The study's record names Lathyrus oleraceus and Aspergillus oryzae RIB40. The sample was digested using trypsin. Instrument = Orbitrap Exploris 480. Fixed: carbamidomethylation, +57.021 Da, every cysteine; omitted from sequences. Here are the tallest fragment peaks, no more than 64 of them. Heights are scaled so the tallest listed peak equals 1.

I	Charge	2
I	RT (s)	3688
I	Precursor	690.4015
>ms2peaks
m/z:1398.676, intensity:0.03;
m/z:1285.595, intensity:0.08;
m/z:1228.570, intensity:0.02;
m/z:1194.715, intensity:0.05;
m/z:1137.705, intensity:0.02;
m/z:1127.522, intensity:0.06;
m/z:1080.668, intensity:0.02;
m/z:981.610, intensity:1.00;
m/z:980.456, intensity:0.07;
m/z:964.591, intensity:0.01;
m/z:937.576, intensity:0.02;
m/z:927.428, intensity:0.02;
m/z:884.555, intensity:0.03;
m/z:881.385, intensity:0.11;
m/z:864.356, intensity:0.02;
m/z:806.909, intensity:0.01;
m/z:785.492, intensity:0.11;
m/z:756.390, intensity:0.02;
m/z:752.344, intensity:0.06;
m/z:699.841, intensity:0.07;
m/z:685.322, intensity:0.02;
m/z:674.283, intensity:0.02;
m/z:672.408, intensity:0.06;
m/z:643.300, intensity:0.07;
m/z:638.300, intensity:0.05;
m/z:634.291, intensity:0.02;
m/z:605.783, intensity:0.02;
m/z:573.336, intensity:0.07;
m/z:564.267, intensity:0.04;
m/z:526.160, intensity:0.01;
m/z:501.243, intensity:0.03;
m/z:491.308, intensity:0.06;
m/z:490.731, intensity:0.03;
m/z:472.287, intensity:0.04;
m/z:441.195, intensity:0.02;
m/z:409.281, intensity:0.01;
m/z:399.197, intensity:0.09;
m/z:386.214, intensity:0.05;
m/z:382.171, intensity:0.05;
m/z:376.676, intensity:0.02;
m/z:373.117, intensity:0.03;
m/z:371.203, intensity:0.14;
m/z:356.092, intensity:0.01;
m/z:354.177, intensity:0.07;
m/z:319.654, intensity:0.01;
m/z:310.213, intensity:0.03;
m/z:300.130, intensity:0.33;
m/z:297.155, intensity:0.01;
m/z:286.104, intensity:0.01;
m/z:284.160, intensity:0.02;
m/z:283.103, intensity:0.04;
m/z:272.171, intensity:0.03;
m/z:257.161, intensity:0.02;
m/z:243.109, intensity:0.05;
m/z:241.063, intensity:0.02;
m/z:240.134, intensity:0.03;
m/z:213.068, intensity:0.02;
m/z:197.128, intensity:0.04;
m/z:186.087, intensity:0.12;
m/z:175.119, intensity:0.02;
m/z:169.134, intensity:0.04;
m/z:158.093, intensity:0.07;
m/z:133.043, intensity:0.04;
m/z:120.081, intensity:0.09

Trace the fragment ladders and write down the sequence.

The precursor sits at m/z 690.4015 with charge 2+, so the neutral mass is 1378.788 Da.

y series (read from the C-terminus; start 19.018, water plus a proton):
y1 175.119: +156.101 = R
y? 472.287: +297.168 = an unresolved gap
y? 573.336: +101.049 = T
y? 672.408: +99.072 = V
y? 785.492: +113.084 = L/I
y? 884.555: +99.063 = V
y? 981.610: +97.055 = P
y? 1080.668: +99.058 = V
y? 1137.705: +57.037 = G
y? 1194.715: +57.010 = G
Remaining mass between the last y ion and MH+: 185.08 = possibly A + N, or G + Q

Starting from a proton (1.007), the b series reads from the N-terminus:
b2 186.087: +185.080 = possibly A + N, or G + Q
b3 243.109: +57.022 = G
b4 300.130: +57.021 = G
b5 399.197: +99.067 = V

The steps fix [185.080]GGVPVLVT[297.168]R, where a mass stands for residues that they leave open. Mass does not tell L from I, so L stands for either.

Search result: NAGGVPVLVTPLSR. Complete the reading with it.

The gap of 185.080 is NA, calculated 185.080.
The gap of 297.168 is PLS, calculated 297.169.
Its calculated mass is 1378.793 Da, and the precursor gives 1378.788.

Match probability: 0.99
Marked peaks: y9 981.610; b4 300.130; a5 371.203; b2 186.087; y7 785.492; b5 399.197; a2 158.093; y5 573.336; y9^2+ 491.308; y6 672.408; y12 1194.715; b3 243.109; b5-NH3 382.171; int. VP 197.128; y4 472.287; b4-NH3 283.103; int. VP-CO 169.134; int. PVL 310.213; y8 884.555; y1 175.119; y10 1080.668; y11 1137.705; int. VPVL 409.281; y9-NH3 964.591